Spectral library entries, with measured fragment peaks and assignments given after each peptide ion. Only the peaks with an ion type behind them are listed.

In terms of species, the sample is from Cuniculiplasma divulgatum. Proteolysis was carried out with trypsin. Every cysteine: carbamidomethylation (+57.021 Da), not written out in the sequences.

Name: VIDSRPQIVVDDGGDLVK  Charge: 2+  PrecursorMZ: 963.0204
1925.035 / 100% = precursor
1712.887 / 93% = y16
1825.972 / 14% = y17
917.461 / 14% = y9
909.517 / 13% = b8
796.435 / 9% = b7
1597.861 / 7% = y15
1008.580 / 4% = b9
1016.530 / 3% = y10
703.358 / 3% = y7
881.527 / 3% = a8
1107.657 / 2% = b10
588.334 / 2% = y6
669.364 / 1% = b12²⁺
Match probability: 0.99

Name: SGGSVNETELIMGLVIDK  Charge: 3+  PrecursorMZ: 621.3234
775.443 / 100% = y7
1474.792 / 97% = y13
644.400 / 76% = y6
1231.703 / 55% = y11
888.526 / 38% = y8
1130.657 / 27% = y10
1001.610 / 27% = y9
474.292 / 23% = y4
370.171 / 21% = b5-H2O
1087.538 / 20% = b11
262.138 / 17% = y2
1361.747 / 16% = y12 isotope
1360.751 / 14% = y12
974.445 / 13% = b10
631.271 / 12% = b7
1487.754 / 11% = b15
388.181 / 11% = b5
375.223 / 9% = y3
861.368 / 9% = b9
289.112 / 9% = b4
614.247 / 9% = b7-NH3
271.101 / 8% = b4-H2O
Match probability: 0.99